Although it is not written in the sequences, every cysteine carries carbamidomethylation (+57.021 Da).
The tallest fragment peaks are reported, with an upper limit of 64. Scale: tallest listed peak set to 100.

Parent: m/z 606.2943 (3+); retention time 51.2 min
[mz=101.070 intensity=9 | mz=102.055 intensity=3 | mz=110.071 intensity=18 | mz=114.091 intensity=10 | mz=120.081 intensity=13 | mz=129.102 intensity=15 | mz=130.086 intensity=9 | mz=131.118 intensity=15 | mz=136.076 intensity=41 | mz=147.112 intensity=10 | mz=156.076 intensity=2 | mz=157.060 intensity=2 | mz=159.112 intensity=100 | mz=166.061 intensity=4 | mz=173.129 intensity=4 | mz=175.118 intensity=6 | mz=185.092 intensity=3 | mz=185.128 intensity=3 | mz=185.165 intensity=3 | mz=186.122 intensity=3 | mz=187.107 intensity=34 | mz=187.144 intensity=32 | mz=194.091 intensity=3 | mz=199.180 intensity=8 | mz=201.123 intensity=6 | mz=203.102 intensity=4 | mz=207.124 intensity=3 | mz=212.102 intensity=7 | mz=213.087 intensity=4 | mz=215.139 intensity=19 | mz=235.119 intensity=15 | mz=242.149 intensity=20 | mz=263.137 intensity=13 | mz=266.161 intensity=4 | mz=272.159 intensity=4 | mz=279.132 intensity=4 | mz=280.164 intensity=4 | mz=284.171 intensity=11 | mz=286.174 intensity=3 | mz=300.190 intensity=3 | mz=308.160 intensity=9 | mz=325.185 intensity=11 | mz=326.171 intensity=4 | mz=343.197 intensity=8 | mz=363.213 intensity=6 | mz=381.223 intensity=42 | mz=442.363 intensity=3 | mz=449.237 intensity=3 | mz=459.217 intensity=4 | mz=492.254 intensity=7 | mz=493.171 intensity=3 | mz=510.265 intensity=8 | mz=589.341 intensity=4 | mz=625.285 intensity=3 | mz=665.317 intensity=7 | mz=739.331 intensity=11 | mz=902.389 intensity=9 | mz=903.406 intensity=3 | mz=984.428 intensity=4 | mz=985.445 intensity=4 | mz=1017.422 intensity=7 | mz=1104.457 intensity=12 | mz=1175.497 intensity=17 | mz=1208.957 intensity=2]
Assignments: 147.112 (y1 +K), 284.171 (y2 +H), 381.223 (y3 +P), 510.265 (y4 +E), 625.285 (y5 +D), 739.331 (y6 +N), 902.389 (y7 +Y), 1017.422 (y8 +D), 1104.457 (y9 +S), 1175.497 (y10 +A), 187.107 (b2 +SV), 300.190 (b3 +L), 129.102 (y1-H2O), 130.086 (y1-NH3), 266.161 (y2-H2O), 363.213 (y3-H2O), 492.254 (y4-H2O), 159.112 (a2), 185.128 (internal LA), 187.144 (internal TL-CO), 207.124 (internal PH-CO), 215.139 (internal TL), 235.119 (internal PH), 242.149 (internal LQ), 272.159 (internal LAS), 286.174 (internal TLA), 325.185 (internal LQT-H2O), 343.197 (internal LQT), 101.070 (imm Q), 102.055 (imm E), 110.071 (imm H), 136.076 (imm Y)
Candidate: SVLQTLASDYNDEPHK
How sure: very high, 99%
Mods: none
Chemical formula: C78H121N21O29
Theoretical neutral mass: 1815.8639 Da
Share of listed intensity explained: 75%
Cleavages seen: 12 of 15
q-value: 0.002
From protein: 3-oxoacyl-[acyl-carrier-protein] synthase 2 (HMPREF9195_00445, A0AA87NNG3)
Precursor neutral mass: 1815.861 Da
Cleavage: one end was not made by the enzyme

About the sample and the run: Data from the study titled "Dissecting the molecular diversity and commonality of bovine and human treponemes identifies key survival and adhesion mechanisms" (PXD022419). Sample conditions: material: cell pellet. Enzymatic digestion was performed using trypsin. The experiment used Q Exactive as its mass spectrometer.